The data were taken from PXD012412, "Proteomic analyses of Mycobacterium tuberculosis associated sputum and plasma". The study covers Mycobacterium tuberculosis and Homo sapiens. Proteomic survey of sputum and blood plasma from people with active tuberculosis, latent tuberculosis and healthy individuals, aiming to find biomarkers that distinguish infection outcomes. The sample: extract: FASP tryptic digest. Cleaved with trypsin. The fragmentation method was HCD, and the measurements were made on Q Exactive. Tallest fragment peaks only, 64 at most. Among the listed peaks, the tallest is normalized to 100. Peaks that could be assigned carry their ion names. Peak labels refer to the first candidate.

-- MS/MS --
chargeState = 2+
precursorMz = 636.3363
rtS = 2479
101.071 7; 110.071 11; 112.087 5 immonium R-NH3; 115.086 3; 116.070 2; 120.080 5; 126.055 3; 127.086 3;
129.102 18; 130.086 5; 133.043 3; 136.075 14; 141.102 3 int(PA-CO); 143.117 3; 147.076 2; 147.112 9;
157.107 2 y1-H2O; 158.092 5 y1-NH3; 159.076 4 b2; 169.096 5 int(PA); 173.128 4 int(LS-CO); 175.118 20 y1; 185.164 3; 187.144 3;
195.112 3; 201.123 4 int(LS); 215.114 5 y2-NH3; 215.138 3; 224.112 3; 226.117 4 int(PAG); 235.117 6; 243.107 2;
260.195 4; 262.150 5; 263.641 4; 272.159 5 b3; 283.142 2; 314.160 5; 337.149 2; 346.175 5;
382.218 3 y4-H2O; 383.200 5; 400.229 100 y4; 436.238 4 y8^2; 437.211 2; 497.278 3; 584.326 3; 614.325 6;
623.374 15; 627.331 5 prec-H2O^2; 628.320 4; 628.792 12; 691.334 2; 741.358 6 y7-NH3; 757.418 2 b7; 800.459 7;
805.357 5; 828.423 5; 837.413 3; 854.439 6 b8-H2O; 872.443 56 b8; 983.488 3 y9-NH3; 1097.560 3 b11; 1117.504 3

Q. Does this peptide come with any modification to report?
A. No, nothing to report.

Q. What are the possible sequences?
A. TGLELSRDPAGR [0.99]

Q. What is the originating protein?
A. Phospholipid transfer protein (PLTP, P55058, Homo sapiens), residues 127 to 138.